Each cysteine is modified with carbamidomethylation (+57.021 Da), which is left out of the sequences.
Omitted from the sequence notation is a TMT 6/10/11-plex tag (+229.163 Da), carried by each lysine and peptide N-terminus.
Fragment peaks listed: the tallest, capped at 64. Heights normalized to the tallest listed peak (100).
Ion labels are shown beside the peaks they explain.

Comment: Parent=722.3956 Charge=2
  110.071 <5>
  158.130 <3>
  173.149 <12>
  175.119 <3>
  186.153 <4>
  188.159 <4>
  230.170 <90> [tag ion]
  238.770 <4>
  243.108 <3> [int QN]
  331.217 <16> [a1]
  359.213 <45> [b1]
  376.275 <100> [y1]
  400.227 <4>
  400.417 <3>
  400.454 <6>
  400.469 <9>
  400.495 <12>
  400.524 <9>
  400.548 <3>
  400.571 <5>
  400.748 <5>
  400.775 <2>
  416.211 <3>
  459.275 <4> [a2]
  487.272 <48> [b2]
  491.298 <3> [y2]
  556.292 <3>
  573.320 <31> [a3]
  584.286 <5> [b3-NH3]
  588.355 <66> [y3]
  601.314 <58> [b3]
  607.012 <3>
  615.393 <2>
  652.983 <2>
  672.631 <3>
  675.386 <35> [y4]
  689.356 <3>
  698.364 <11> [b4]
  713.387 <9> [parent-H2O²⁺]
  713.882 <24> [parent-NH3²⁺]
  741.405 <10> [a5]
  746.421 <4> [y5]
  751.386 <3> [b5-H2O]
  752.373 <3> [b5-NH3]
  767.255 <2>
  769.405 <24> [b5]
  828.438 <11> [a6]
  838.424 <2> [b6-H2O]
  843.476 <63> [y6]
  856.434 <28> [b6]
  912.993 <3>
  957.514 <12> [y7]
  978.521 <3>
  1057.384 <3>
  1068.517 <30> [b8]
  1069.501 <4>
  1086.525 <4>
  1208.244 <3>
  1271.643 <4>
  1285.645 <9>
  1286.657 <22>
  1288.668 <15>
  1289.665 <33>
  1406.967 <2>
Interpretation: EQNPASPDK, probability 0.99
PTMs: only the fixed ones
Theoretical neutral mass: 1442.7771 Da
Error: -0.3 ppm
Bond coverage: 8 of 8
Neutral mass: 1442.777 Da
Order not shown by the fragments: none

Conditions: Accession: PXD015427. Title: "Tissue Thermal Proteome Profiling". Species: Rattus norvegicus. The peptides come from proteins digested with trypsin. Mass spectrometer: Q Exactive. Fragmentation method: HCD.